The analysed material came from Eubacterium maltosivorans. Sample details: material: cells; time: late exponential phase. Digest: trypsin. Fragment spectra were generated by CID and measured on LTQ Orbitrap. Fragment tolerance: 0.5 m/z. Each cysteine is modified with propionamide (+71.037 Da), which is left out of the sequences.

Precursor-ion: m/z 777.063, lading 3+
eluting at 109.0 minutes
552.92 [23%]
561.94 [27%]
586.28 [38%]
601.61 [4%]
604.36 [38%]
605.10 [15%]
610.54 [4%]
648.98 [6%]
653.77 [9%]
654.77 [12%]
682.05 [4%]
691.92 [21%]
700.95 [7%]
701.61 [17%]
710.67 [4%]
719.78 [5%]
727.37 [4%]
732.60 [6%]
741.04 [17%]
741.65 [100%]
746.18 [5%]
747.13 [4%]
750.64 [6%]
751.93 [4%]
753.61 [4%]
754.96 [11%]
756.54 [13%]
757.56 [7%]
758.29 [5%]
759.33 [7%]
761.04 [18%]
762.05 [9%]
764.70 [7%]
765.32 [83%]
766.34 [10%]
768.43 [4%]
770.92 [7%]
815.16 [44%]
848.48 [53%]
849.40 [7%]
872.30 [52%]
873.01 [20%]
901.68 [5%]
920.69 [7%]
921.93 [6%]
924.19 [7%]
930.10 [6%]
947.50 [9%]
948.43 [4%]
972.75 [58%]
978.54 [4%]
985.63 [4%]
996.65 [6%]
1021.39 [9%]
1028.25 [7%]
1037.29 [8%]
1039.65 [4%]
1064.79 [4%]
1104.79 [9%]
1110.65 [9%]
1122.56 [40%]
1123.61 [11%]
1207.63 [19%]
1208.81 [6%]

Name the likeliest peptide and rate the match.
  KAHELDLLTTPYVFDPDQAR | 99%

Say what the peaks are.
b10-H2O^2: 552.92
b10^2: 561.94
y5: 586.28
y10^2: 604.36
b11^2: 610.54
y11^2: 654.77
b12^2: 691.92
b13^2: 741.65
b14^2: 815.16
y7: 848.48
y7 iso1: 849.40
b15^2: 872.30
y8: 947.50
y8 iso1: 948.43
b17^2: 978.54
b9: 1021.39
y9: 1110.65
b10: 1122.56
b10 iso1: 1123.61
y10: 1207.63
y10 iso1: 1208.81

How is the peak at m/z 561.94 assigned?
The m/z 561.94 peak is b10^2, meaning the first 10 residues (KAHELDLLTT), charge 2+.

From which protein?
Phosphoenolpyruvate hydrolase family protein (CPZ25_011260, A0A4P9C8R2), residues 151 to 170.